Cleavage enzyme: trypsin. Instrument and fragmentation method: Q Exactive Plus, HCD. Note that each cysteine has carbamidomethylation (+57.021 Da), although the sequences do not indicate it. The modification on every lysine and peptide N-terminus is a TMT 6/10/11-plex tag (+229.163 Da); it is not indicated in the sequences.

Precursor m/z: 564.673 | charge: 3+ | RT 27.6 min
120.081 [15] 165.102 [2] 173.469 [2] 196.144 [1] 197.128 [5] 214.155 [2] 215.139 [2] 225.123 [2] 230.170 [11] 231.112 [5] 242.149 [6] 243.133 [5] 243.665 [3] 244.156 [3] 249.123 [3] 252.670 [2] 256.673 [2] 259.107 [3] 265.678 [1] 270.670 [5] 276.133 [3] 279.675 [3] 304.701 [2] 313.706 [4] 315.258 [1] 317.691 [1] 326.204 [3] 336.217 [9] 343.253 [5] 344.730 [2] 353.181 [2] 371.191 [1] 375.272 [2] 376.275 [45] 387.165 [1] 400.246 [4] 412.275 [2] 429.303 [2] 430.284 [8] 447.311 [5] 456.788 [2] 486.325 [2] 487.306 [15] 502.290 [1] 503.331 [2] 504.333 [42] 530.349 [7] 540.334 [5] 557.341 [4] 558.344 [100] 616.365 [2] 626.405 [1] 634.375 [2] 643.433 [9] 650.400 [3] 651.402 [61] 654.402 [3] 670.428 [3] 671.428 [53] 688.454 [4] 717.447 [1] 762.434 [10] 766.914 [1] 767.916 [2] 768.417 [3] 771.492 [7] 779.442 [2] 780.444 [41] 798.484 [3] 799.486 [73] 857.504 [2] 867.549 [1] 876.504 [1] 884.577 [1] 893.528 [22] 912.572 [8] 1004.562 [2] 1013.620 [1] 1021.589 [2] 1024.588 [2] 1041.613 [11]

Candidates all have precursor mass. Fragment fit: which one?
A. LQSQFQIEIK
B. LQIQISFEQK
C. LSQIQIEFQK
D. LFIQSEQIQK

(C)
For the b and y ions, the match counts are 4 for A, 6 for B, 15 for C and 4 for D.

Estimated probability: 0.99
Explained peaks: 558.344 b3, 799.486 b5, 651.402 y3, 671.428 b4, 376.275 y1, 504.333 y2, 780.444 y4, 893.528 y5, 487.306 y2-17, 120.081 imm(F), 230.170 whole tag, 1041.613 b7, 762.434 y4-18, 643.433 a4, 912.572 b6, 430.284 b2, 530.349 a3, 771.492 a5, 242.149 internal-QI, 343.253 b1, 243.133 internal-IE, 540.334 b3-18, 326.204 y3^2, 244.156 y2-17^2, 276.133 internal-FQ, 654.402 b4-17, 215.139 internal-IE-28, 214.155 internal-QI-28, 486.325 y2-18, 412.275 b2-18, 1021.589 y6, 1004.562 y6-17, 1024.588 b7-17, 252.670 y2^2, 634.375 y3-17, 225.123 internal-IE-18, 353.181 internal-QIE-18, 315.258 a1, 502.290 y6-18^2, 884.577 a6, 317.691 y3-17^2, 876.504 y5-17, 1013.620 a7, 371.191 internal-QIE